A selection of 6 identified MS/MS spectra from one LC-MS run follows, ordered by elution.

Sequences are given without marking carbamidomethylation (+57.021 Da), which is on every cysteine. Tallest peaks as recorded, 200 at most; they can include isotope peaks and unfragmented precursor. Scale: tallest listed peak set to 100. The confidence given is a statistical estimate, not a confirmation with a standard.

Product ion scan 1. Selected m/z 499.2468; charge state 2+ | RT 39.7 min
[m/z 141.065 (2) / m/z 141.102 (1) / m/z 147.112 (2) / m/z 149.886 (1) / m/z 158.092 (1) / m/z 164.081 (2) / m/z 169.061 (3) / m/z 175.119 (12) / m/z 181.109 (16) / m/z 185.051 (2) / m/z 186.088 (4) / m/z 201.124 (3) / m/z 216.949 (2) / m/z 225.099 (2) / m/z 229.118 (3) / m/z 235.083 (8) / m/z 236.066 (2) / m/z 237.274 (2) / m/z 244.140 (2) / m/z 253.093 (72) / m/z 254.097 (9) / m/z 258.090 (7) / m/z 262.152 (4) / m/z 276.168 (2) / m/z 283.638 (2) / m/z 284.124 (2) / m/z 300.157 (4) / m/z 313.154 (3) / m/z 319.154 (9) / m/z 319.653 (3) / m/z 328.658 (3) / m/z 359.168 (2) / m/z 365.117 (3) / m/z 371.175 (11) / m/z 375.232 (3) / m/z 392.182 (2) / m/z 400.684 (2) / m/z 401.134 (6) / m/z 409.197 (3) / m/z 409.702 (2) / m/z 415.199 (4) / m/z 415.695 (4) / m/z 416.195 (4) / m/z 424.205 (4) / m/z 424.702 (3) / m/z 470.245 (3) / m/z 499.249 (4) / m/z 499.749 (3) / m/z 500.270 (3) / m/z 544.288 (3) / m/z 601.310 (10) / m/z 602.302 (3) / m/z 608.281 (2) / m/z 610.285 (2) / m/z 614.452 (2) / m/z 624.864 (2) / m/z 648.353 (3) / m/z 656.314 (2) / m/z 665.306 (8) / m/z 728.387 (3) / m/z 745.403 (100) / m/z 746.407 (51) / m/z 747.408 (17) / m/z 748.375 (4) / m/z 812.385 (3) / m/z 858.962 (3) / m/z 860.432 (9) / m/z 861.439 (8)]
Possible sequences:
1. HDPCIVTR [confident, 99%]
Elemental formula: C41H68N14O13S | Theoretical neutral mass: 996.4811 Da | Source protein: Chorismate synthase (aroC, Q6MHP7) | Organism: Bdellovibrio bacteriovorus
Peak annotations:
158.092 → y1-17
175.119 → y1
201.124 → internal VT
225.099 → a2
235.083 → b2-18
253.093 → b2
254.097 → b2 M+1
258.090 → internal PC
276.168 → y2
371.175 → internal PCI
375.232 → y3
470.245 → internal PCIV
499.249 → parent^2
499.749 → parent^2 M+1
648.353 → y5
745.403 → y6
746.407 → y6 M+1
747.408 → y6 M+2
860.432 → y7
861.439 → y7 M+1

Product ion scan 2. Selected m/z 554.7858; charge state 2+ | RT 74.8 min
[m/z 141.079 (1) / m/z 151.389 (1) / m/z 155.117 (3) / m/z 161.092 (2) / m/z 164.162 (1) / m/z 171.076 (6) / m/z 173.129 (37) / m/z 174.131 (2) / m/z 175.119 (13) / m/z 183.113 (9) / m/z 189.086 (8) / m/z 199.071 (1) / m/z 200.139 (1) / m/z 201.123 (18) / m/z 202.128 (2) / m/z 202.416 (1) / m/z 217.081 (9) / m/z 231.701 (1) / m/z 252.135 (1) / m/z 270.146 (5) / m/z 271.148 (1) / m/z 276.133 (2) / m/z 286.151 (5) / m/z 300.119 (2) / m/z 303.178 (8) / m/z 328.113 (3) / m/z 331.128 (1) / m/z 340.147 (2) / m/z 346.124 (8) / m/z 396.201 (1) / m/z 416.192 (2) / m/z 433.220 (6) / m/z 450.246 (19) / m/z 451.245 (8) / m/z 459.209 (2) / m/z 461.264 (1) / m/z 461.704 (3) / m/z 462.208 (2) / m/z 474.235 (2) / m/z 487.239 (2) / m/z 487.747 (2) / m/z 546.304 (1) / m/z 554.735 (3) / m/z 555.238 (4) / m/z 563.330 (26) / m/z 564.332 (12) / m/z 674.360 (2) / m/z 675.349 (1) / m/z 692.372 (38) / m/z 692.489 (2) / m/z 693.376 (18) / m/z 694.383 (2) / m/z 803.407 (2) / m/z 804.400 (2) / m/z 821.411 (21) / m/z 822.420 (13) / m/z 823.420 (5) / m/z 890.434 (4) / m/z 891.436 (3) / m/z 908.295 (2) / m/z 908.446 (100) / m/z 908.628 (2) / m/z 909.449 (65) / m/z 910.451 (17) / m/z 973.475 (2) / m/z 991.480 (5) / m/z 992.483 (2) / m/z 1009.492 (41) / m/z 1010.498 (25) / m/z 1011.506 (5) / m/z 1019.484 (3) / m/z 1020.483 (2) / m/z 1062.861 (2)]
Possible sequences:
1. VTSEELFQR [confident, 99%]
Elemental formula: C48H77N13O17 | Theoretical neutral mass: 1107.5560 Da | Source protein: Glutamate-1-semialdehyde 2,1-aminomutase (hemL, Q6MHT9) | Organism: Bdellovibrio bacteriovorus
Peak annotations:
161.092 → internal TS-28
171.076 → internal TS-18
173.129 → a2
174.131 → a2 M+1
175.119 → y1
183.113 → b2-18
189.086 → internal TS
199.071 → internal SE-18
201.123 → b2
202.128 → b2 M+1
217.081 → internal SE
270.146 → b3-18
271.148 → b3-18 M+1
276.133 → internal FQ
286.151 → y2-17
303.178 → y2
328.113 → internal SEE-18
346.124 → internal SEE
433.220 → y3-17
450.246 → y3
451.245 → y3 M+1
459.209 → internal SEEL
546.304 → y4-17
563.330 → y4
564.332 → y4 M+1
674.360 → y5-18
675.349 → y5-17
692.372 → y5
693.376 → y5 M+1
694.383 → y5 M+2
803.407 → y6-18
821.411 → y6
822.420 → y6 M+1
823.420 → y6 M+2
890.434 → y7-18
891.436 → y7-18 M+1
908.446 → y7
909.449 → y7 M+1
910.451 → y7 M+2
991.480 → y8-18
992.483 → y8-18 M+1
1009.492 → y8
1010.498 → y8 M+1
1011.506 → y8 M+2

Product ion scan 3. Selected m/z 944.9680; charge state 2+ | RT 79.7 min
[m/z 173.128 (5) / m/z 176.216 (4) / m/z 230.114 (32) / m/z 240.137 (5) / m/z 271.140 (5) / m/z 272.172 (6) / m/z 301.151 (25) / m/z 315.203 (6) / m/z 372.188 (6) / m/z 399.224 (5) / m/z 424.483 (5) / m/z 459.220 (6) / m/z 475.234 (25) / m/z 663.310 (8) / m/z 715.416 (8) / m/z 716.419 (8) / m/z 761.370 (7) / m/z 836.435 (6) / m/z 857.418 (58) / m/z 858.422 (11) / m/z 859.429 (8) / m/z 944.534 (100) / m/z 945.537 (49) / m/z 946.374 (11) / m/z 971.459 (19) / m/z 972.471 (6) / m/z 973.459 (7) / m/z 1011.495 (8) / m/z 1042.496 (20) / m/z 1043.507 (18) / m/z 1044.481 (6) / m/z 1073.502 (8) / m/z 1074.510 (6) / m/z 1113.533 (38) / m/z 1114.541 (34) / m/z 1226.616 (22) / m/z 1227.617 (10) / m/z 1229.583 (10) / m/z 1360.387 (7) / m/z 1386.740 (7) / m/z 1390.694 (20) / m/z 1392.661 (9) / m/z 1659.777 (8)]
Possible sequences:
1. TQAAQYIAANPGEVCPAK [confident, 99%]
Elemental formula: C81H129N23O27S | Theoretical neutral mass: 1887.9149 Da | Source protein: Alkyl hydroperoxide reductase C (B9G79_06685, A0A1Z3N751) | Organism: Bdellovibrio bacteriovorus
Peak annotations:
230.114 → b2
271.140 → internal QAA
301.151 → b3
315.203 → y3
372.188 → b4
475.234 → y4
663.310 → b6
857.418 → y8
858.422 → y8 M+1
859.429 → y8 M+2
971.459 → y9
972.471 → y9 M+1
1042.496 → y10
1043.507 → y10 M+1
1113.533 → y11
1114.541 → y11 M+1
1226.616 → y12
1227.617 → y12 M+1

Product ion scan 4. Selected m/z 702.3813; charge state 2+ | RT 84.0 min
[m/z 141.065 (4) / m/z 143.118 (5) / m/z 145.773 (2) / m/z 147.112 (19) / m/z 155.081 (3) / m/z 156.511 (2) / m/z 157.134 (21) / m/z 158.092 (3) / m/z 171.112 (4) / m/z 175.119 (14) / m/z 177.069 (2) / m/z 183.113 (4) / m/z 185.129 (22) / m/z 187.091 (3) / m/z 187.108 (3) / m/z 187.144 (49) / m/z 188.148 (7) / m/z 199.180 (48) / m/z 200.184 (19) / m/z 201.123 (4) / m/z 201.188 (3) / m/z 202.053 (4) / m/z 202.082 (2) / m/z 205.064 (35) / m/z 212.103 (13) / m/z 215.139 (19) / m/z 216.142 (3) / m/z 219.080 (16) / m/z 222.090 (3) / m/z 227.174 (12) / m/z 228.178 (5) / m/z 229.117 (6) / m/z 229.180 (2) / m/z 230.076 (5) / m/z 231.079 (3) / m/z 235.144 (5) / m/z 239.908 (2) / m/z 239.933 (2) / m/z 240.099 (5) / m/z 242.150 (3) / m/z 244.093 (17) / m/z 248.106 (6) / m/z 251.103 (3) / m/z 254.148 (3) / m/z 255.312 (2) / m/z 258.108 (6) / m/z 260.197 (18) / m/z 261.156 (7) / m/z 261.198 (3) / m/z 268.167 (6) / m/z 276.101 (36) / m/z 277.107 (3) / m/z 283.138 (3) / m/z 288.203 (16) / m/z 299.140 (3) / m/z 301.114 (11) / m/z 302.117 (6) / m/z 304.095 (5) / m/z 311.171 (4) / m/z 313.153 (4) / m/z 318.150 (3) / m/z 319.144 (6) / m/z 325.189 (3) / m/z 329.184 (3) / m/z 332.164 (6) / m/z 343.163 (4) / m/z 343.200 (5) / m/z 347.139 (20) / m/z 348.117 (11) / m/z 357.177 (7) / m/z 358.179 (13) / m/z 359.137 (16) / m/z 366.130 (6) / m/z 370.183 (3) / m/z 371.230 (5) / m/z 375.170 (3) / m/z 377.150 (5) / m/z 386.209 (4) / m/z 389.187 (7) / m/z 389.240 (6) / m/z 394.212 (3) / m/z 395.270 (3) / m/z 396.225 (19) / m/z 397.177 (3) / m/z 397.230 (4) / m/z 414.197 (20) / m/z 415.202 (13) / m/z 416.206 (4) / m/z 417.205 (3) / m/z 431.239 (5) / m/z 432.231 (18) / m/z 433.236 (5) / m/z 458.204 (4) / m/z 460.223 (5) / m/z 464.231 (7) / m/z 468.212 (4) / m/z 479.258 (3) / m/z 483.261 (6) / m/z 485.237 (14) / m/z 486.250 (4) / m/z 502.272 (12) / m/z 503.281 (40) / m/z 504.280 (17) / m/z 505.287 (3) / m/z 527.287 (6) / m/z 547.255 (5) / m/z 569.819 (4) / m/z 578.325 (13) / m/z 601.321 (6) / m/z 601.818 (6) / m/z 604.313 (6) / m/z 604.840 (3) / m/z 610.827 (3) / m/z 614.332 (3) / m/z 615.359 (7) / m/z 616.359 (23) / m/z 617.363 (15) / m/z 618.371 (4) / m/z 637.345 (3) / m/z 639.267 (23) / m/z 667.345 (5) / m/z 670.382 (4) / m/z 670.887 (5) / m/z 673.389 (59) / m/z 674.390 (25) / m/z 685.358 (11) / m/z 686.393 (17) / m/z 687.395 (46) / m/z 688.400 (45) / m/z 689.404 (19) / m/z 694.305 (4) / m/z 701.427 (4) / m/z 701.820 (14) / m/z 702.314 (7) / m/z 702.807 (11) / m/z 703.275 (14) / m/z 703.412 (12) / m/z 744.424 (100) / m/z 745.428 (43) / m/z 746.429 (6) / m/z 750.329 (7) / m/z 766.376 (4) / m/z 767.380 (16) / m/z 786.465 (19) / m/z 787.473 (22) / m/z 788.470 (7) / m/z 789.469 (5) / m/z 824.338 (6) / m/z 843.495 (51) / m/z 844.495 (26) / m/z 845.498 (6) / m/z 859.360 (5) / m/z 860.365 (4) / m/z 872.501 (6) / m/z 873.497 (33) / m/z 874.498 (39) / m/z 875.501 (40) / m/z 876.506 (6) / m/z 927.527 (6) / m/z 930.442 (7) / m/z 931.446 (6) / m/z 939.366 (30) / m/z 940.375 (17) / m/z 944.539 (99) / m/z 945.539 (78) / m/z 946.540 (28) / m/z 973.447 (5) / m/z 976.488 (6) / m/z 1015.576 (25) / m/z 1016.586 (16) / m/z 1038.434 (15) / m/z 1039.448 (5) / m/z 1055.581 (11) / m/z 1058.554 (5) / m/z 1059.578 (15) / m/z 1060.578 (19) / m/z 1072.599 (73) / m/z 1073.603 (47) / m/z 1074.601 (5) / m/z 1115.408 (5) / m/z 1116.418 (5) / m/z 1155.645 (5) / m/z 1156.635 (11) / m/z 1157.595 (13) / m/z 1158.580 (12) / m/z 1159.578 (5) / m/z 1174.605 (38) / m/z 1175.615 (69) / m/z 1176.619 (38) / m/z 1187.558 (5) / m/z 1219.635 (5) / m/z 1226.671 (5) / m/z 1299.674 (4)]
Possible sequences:
1. LAM(ox)GATVAGLNEIK [confident, 99%]
Elemental formula: C60H106N16O20S | Theoretical neutral mass: 1402.7490 Da
Peak annotations:
147.112 → y1
157.134 → a2
185.129 → b2
242.150 → internal AGL
260.197 → y2
261.198 → y2 M+1
268.167 → b3-64
276.101 → internal AM(ox)G
277.107 → internal AM(ox)G M+1
325.189 → b4-64
329.184 → internal GATV
332.164 → b3
343.200 → internal ATVA
347.139 → internal AM(ox)GA
357.177 → internal LNE
371.230 → y3-18
377.150 → internal M(ox)GAT
389.187 → b4
389.240 → y3
396.225 → b5-64
397.230 → b5-64 M+1
414.197 → internal GLNE
432.231 → a5
433.236 → a5 M+1
460.223 → b5
486.250 → y4-17
503.281 → y4
504.280 → y4 M+1
505.287 → y4 M+2
601.321 → y12-18^2
601.818 → y12-18^2 M+1
616.359 → y5
617.363 → y5 M+1
618.371 → y5 M+2
670.382 → parent-64^2
670.887 → parent-64^2 M+1
673.389 → y6
674.390 → y6 M+1
744.424 → y7
745.428 → y7 M+1
746.429 → y7 M+2
843.495 → y8
844.495 → y8 M+1
845.498 → y8 M+2
944.539 → y9
945.539 → y9 M+1
946.540 → y9 M+2
1015.576 → y10
1016.586 → y10 M+1
1055.581 → y11-17
1072.599 → y11
1073.603 → y11 M+1
1074.601 → y11 M+2
1219.635 → y12
1226.671 → y13-64

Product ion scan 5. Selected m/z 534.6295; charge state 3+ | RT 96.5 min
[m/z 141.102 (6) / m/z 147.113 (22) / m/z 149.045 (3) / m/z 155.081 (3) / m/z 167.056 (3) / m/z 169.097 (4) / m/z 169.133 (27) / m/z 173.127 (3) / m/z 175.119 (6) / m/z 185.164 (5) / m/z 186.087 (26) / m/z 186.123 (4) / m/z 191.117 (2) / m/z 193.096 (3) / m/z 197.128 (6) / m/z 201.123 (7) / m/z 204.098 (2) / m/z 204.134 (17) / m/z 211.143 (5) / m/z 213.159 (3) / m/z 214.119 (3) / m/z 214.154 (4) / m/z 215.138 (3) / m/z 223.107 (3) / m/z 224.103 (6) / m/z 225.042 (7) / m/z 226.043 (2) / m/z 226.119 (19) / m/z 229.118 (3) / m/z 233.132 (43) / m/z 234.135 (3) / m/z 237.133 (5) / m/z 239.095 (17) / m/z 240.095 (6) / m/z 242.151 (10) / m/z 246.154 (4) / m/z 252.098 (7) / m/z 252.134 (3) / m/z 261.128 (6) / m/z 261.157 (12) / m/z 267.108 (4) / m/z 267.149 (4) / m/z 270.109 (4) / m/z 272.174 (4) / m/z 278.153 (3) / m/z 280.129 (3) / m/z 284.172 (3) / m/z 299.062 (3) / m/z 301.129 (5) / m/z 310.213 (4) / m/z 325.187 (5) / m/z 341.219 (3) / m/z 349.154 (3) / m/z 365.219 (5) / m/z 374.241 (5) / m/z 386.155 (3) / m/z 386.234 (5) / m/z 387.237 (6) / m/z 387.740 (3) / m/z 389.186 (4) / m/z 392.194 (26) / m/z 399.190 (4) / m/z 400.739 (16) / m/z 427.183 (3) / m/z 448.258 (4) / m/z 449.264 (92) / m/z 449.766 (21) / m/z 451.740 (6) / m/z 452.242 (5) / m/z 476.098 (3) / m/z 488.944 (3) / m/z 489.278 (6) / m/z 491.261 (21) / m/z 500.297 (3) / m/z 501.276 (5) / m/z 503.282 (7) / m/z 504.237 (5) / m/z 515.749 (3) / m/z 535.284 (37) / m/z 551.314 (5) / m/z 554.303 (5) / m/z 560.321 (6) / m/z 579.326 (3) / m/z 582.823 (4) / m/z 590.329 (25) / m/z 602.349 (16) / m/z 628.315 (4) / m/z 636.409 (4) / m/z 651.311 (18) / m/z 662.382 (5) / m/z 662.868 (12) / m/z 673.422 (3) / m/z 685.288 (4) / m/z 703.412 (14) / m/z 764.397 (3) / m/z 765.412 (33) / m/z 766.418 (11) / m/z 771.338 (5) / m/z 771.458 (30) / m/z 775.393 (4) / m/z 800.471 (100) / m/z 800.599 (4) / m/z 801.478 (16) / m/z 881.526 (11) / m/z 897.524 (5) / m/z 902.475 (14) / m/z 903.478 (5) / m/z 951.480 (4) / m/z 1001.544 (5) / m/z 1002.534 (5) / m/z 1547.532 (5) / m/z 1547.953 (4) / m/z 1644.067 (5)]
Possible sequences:
1. M(ox)IQLVVHYVELNK [confident, 99%]
Elemental formula: C73H120N18O20S | Theoretical neutral mass: 1600.8647 Da
Peak annotations:
147.113 → y1
197.128 → b2-64
233.132 → a2
234.135 → a2 M+1
261.128 → b2
261.157 → y2
325.187 → b3-64
341.219 → internal QLV
374.241 → y3
389.186 → b3
451.740 → y7^2
452.242 → y7^2 M+1
501.276 → y8^2
503.282 → y4
602.349 → y5
636.409 → b6-64
662.382 → y11-18^2
662.868 → y11-17^2
765.412 → y6
766.418 → y6 M+1
902.475 → y7
903.478 → y7 M+1
1001.544 → y8
Likely interfering peptide: DGPPLVVGMGK/2 at m/z 535.29, with y2 204.134, b3 270.109, y4 392.194, y8 800.471, y9 897.524

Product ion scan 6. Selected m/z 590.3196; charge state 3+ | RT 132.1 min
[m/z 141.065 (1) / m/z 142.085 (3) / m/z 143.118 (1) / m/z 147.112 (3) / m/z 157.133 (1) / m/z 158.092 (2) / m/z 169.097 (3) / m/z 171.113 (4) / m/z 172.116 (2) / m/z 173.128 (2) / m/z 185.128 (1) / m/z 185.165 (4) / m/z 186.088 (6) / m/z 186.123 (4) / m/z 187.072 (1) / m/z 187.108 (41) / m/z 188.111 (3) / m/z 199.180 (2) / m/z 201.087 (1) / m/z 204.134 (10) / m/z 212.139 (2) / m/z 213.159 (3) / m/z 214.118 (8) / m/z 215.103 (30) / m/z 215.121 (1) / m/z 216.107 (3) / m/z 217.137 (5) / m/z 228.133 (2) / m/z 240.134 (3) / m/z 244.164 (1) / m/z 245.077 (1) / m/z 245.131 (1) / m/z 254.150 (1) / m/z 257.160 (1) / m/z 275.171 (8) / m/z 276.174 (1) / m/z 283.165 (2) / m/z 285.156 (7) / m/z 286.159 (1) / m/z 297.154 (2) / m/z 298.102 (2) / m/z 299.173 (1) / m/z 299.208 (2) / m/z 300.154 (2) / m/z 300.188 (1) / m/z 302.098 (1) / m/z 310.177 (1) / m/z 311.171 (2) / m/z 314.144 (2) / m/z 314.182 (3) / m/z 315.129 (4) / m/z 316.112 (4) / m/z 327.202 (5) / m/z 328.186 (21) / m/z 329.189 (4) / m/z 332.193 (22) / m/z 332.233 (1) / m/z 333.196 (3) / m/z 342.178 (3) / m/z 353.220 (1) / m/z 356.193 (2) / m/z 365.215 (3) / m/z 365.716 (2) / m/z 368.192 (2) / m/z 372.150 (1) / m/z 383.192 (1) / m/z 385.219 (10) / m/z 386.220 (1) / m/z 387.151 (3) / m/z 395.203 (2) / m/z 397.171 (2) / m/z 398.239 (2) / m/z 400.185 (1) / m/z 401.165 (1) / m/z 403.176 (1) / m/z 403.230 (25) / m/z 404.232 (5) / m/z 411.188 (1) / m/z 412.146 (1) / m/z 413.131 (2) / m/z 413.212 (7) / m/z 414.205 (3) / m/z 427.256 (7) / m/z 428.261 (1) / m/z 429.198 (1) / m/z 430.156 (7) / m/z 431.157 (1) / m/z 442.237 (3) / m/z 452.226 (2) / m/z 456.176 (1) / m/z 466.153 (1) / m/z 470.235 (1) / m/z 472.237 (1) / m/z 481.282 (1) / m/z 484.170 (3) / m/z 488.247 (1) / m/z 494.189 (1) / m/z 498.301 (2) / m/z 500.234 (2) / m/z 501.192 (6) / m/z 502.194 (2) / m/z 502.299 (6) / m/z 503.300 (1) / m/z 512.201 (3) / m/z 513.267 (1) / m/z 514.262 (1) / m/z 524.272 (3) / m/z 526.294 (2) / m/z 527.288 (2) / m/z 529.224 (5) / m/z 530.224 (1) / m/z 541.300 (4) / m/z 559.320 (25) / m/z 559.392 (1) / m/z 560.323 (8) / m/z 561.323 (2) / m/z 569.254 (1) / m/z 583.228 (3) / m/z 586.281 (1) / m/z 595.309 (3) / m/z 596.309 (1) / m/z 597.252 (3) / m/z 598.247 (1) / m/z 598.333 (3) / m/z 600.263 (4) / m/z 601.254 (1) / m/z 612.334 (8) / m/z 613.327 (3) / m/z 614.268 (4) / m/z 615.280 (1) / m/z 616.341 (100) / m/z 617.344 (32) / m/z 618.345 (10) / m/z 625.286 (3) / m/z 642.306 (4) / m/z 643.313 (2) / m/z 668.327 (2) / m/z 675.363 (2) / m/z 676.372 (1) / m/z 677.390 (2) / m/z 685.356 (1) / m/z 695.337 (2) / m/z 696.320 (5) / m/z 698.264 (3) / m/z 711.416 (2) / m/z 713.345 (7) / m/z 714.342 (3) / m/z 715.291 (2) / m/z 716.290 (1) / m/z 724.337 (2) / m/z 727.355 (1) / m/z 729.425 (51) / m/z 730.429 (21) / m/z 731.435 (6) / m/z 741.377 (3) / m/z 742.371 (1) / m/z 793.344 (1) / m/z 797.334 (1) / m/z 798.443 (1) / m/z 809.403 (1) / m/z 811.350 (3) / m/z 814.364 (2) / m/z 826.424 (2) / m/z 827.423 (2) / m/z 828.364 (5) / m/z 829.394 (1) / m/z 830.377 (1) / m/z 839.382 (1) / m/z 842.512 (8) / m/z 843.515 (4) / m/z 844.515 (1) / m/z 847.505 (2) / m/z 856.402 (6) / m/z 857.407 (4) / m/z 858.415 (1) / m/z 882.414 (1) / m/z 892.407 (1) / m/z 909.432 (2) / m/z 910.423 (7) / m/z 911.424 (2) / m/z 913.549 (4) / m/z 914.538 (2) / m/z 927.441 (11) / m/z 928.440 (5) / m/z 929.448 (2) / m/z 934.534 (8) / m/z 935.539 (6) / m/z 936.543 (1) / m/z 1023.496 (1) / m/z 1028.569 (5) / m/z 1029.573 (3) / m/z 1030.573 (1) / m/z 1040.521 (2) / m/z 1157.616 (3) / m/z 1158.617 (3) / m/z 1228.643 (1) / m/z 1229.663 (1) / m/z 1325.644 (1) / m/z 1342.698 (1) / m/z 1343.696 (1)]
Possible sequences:
1. DVIVNAEDAIIGGVAGAGK [confident, 99%]
Elemental formula: C76H129N21O27 | Theoretical neutral mass: 1767.9367 Da | Source protein: Acyl-coenzyme A dehydrogenase (Bd2174, Q6ML47) | Organism: Bdellovibrio bacteriovorus
Peak annotations:
143.118 → internal IG-28
147.112 → y1
157.133 → internal AI-28
158.092 → internal NA-28
171.113 → internal IG
185.128 → internal AI
185.165 → internal VI-28
186.088 → internal NA
186.123 → y2-18
187.072 → internal DA
187.108 → a2
188.111 → a2 M+1
201.087 → internal AE
204.134 → y2
213.159 → internal VI
214.118 → internal VN
215.103 → b2
215.121 → internal VN M+1
216.107 → b2 M+1
228.133 → internal IGG
245.077 → internal ED
257.160 → y3-18
275.171 → y3
276.174 → y3 M+1
285.156 → internal VNA
286.159 → internal VNA M+1
298.102 → internal AED-18
299.173 → internal VAGA
300.154 → internal DAI
300.188 → a3
310.177 → b3-18
314.182 → y4-18
315.129 → internal NAE
316.112 → internal AED
327.202 → internal IVN
328.186 → b3
329.189 → b3 M+1
332.193 → y4
333.196 → y4 M+1
365.215 → y9^2
365.716 → y9^2 M+1
387.151 → internal AEDA
398.239 → internal IVNA
403.230 → y5
404.232 → y5 M+1
427.256 → b4
428.261 → b4 M+1
429.198 → internal EDAI
430.156 → internal NAED
431.157 → internal NAED M+1
502.299 → y6
503.300 → y6 M+1
524.272 → b5-17
541.300 → b5
559.320 → y7
560.323 → y7 M+1
561.323 → y7 M+2
595.309 → b6-17
596.309 → b6-17 M+1
612.334 → b6
616.341 → y8
617.344 → y8 M+1
618.345 → y8 M+2
729.425 → y9
730.429 → y9 M+1
731.435 → y9 M+2
741.377 → b7
839.382 → b8-17
842.512 → y10
843.515 → y10 M+1
844.515 → y10 M+2
856.402 → b8
857.407 → b8 M+1
858.415 → b8 M+2
909.432 → b9-18
910.423 → b9-17
911.424 → b9-17 M+1
913.549 → y11
927.441 → b9
928.440 → b9 M+1
929.448 → b9 M+2
1023.496 → b10-17
1028.569 → y12
1029.573 → y12 M+1
1030.573 → y12 M+2
1040.521 → b10
1157.616 → y13
1158.617 → y13 M+1
1228.643 → y14
1342.698 → y15
1343.696 → y15 M+1

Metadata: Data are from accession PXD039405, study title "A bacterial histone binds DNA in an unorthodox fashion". Conditions of this sample: organism: Bdellovibrio bacteriovorus; material: cells; extract: whole cell extract; method: Q Exactive, HCD, 120 min gradient. Enzymatic digestion was performed using trypsin. Fragmentation was done with HCD.